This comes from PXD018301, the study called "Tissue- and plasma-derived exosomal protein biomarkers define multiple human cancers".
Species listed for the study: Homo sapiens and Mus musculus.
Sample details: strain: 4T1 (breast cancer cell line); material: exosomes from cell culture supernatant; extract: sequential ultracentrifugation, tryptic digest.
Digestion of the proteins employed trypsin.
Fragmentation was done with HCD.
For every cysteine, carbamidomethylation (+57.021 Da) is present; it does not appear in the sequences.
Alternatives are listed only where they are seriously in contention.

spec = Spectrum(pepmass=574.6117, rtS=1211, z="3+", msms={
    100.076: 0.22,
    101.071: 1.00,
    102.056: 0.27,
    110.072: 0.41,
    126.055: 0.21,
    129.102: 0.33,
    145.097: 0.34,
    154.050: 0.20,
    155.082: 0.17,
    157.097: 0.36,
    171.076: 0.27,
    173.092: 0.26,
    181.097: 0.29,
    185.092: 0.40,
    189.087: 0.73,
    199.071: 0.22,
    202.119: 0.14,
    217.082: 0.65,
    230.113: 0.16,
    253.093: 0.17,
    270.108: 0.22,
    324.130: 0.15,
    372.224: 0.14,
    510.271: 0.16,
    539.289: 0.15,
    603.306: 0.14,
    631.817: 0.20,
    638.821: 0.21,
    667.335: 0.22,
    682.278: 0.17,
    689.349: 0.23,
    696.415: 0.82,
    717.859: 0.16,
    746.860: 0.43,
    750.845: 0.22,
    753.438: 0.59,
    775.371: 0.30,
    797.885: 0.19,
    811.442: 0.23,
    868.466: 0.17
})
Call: QTETQDKSELSNVDK
Probability: 60%
Peak labels: 510.271 (y9++), 631.817 (y11++), 746.860 (y13++), 230.113 (b2), 129.102 (y1-H2O), 101.071 (a1), 202.119 (a2), 102.056 (immonium E)